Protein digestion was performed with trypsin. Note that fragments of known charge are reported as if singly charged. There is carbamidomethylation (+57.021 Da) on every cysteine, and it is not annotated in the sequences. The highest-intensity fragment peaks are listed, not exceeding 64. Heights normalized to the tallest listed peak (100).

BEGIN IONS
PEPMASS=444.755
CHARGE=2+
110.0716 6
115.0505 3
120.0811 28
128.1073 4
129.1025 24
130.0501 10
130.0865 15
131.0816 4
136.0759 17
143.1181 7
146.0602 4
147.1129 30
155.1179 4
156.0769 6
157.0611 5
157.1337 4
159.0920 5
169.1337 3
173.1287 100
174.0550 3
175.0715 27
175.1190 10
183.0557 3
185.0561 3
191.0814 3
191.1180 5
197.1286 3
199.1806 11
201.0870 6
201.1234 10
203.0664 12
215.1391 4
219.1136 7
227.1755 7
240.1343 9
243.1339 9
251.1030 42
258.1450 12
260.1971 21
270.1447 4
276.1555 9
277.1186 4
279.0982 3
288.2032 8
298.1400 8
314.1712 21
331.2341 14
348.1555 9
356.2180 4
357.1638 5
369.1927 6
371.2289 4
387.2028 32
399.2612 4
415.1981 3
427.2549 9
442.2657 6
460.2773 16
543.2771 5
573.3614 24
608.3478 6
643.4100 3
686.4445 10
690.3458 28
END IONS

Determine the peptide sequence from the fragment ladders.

Converting the precursor at m/z 444.755 (2+) to neutral mass gives 887.495 Da.

Reading from the C-terminal end, the y series starts at water plus a proton (19.018):
y1 147.1129: +128.0951 = K
y2 260.1971: +113.0842 = L/I
y3 331.2341: +71.0370 = A
y4 460.2773: +129.0432 = E
y5 573.3614: +113.0841 = L/I
y6 686.4445: +113.0831 = L/I
From the last y ion to the whole peptide (MH+): 202.06 = a gap (could be A + M, or D + S, in either order)

Reading, N- to C-terminus: <gap 202.06>LLEALK (unresolved stretches are given as masses). L = Leu or Ile.

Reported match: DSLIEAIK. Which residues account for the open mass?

The gap of 202.06 is DS, calculated 202.059.
Whole peptide: calculated 887.496 Da, measured 887.495.

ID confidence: 0.99
Ion assignments: 129.1025 y(1)-H2O, 130.0865 y(1)-NH3, 147.1129 y(1), 175.0715 a(2), 185.0561 b(2)-H2O, 203.0664 b(2), 260.1971 y(2), 298.1400 b(3)-H2O, 314.1712 internal IEA, 331.2341 y(3), 356.2180 internal LIE, 427.2549 internal LIEA, 442.2657 y(4)-H2O, 460.2773 y(4), 573.3614 y(5), 686.4445 y(6)